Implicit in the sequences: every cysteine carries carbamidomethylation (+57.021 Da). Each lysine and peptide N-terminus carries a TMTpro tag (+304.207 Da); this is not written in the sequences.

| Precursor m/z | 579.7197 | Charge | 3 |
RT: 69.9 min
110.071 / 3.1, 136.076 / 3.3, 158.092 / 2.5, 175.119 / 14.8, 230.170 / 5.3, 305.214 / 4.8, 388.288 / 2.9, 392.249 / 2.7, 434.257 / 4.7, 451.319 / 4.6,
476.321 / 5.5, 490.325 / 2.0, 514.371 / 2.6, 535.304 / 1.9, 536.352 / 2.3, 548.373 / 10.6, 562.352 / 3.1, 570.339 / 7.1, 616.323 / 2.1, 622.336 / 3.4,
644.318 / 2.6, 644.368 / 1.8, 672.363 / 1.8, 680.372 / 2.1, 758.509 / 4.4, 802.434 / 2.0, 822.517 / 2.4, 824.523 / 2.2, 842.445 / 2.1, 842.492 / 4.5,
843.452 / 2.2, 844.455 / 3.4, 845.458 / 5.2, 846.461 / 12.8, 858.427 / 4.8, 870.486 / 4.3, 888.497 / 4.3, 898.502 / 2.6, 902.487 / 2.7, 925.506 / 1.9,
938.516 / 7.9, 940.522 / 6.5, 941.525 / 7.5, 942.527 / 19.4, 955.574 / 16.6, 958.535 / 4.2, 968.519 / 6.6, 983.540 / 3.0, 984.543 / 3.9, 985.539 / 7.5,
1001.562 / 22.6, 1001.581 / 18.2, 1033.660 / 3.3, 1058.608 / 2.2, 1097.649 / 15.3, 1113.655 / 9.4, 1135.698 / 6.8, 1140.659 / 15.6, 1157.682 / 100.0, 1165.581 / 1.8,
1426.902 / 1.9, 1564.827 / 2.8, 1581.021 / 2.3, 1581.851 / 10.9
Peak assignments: 451.319 y1; 548.373 y2; 758.509 y4; 434.257 b1; 490.325 b3²⁺; 305.214 whole tag
Assignment: ELKPLPK - 0.90
Calculated mass: 1736.1382 Da
Precursor error: -0.5 ppm

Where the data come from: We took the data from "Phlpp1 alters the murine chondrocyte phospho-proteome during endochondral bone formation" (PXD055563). The sample was sourced from Mus musculus. The sample: material: chondrocytes; extract: total protein (unenriched); fraction: 04. The enzyme used for digestion was trypsin. Instrument of acquisition: Orbitrap Fusion Lumos.